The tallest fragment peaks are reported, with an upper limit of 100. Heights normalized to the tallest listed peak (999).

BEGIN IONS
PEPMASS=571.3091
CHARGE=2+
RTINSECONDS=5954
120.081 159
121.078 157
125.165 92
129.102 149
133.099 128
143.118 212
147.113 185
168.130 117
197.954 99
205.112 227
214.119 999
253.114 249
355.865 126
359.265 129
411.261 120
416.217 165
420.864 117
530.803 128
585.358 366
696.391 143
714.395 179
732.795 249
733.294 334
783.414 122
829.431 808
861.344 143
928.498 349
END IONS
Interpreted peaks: 214.119 = b3, 829.431 = y7, 585.358 = y5, 928.498 = y8, 147.113 = y1, 714.395 = y6, 129.102 = y1-H2O, 696.391 = y6-H2O, 359.265 = y3
Plausible peptides:
- GGVVDEPELVK (confidence 0.99)
Modified residues: none; Molecular formula: C50H84N12O18; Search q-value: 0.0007; Neutral mass: 1140.604 Da

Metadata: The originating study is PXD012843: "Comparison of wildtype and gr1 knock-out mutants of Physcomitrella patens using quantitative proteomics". This sample is of Physcomitrium patens origin. Experimental condition: material: protonema; treatment: high light; time: 1 h; mixed genotypes: wild type background (plastid roGFP2 sensor line) and gr1 knockout. Protease for the digest: trypsin. Recorded with HCD fragmentation (instrument: Q Exactive).